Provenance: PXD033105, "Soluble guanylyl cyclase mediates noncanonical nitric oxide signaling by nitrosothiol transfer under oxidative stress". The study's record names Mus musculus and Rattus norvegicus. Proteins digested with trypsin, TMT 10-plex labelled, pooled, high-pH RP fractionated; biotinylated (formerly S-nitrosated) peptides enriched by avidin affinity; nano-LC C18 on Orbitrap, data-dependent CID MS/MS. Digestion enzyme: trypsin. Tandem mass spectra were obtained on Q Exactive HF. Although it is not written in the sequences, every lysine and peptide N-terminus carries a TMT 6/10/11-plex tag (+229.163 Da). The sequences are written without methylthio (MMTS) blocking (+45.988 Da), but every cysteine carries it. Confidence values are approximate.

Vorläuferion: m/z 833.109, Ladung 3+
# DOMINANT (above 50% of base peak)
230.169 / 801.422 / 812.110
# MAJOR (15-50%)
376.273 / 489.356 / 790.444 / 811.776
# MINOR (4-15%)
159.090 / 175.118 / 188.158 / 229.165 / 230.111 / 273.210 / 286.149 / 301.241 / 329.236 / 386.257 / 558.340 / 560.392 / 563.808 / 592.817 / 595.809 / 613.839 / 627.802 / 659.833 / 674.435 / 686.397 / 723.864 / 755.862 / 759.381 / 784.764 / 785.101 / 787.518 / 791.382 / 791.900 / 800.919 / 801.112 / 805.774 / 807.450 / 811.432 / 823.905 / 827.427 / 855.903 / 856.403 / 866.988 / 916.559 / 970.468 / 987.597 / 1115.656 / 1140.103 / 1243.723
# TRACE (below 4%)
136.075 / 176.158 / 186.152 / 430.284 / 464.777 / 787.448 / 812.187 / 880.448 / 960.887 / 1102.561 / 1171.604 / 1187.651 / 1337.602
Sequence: M(ox)KEEM(ox)DGAQAELNALK
ID confidence: 0.99
PTMs: oxidation on M1 and oxidation on M5
Matched intensity: 46%
Bond coverage: 9 of 15
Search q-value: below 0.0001
Neutral mass: 2496.305 Da
Fragment matches: 230.169 whole tag, 376.273 y1, 489.356 y2, 560.392 y3, 627.802 b6²⁺, 674.435 y4, 755.862 b9²⁺, 787.518 y5, 791.382 b10²⁺, 811.776 parent-CH4SO³⁺, 812.110 parent-CH4SO³⁺ 13C, 827.427 parent-NH3³⁺, 855.903 b11²⁺, 856.403 b11²⁺ 13C, 916.559 y6, 987.597 y7, 1115.656 y8, 1243.723 y10